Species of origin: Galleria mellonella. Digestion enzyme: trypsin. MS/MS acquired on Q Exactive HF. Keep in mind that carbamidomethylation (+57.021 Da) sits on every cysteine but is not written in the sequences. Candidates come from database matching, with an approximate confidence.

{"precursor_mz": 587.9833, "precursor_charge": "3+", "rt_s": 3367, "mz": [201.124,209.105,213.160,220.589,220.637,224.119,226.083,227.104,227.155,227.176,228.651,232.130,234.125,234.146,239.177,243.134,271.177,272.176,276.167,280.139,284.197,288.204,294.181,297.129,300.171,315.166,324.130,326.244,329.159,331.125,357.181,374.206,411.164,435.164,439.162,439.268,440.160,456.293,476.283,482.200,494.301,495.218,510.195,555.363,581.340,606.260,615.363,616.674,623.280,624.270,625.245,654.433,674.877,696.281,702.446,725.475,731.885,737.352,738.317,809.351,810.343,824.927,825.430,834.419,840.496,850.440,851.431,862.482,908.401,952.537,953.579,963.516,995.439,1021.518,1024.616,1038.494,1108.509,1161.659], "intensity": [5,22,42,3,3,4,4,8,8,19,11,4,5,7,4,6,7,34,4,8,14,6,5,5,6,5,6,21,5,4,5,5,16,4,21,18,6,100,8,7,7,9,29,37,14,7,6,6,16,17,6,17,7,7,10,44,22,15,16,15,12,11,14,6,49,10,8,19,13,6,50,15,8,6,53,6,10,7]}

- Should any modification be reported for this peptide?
  Yes, the peptide bears deamidation on N3.

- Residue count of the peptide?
  The peptide has 16 residues.

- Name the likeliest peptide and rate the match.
  LWN[Deamidated]DAHALDAVVPALR
Confidence: 90%

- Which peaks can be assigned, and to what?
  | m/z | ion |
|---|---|
| 456.293 | y4 |
| 1024.616 | y10 |
| 953.579 | y9 |
| 840.496 | y8 |
| 725.475 | y7 |
| 555.363 | y5 |
| 272.176 | a2 |
| 731.885 | y14 2+ |
| 209.105 | int AH |
| 439.268 | y4-NH3 |
| 654.433 | y6 |
| 738.317 | b6 |
| 809.351 | b7 |
| 825.430 | y15 2+ iso1 |
| 581.340 | y11 2+ |
| 228.651 | y4 2+ |
| 824.927 | y15 2+ |
| 1108.509 | b10 |
| 280.139 | int AHA |
| 271.177 | y2-NH3 |
| 324.130 | int DAH |
| 300.171 | b2 |
| 288.204 | y2 |